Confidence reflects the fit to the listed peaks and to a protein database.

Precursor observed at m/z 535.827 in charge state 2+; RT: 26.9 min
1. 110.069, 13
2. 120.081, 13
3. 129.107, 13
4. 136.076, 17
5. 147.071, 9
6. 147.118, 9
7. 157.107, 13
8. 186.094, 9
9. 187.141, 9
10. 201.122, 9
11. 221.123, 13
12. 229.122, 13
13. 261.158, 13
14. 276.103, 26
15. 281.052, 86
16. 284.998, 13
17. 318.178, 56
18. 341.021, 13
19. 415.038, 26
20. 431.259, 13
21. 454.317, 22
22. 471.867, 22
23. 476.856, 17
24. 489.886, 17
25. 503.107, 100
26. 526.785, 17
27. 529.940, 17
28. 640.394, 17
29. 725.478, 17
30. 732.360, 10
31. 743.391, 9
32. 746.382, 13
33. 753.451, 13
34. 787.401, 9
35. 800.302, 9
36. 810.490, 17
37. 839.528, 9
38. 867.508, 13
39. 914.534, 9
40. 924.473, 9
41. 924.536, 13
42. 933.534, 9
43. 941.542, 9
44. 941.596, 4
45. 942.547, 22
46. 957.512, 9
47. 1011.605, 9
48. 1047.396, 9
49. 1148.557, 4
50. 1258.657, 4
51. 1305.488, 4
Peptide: RVVVWIGGGK, 0.99
Formula: C50H83N15O11
Theoretical neutral mass: 1069.6396 Da
Intensity explained: 20%
Backbone bonds with an ion: 7 of 9
Protein match: Pectinesterase (CEY00_Acc02758, A0A2R6RR27)
Location: 91-100
Observed mass: 1069.639 Da
Residues whose order the peaks leave open: none
Peak annotations: 318.18 (y4), 454.32 (b4), 640.39 (b5), 810.49 (b7), 261.16 (y3), 431.26 (y5), 867.51 (b8), 924.54 (b9), 914.53 (y9)

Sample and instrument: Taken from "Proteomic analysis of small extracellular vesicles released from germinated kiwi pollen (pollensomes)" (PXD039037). Species of origin: Actinidia chinensis. Conditions of this sample: material: extracellular vesicles from pollen; treatment: germinated pollen; medium: germination medium (10% sucrose, boric acid, calcium nitrate). The sample was digested using trypsin. Note that the instrument was TripleTOF 6600.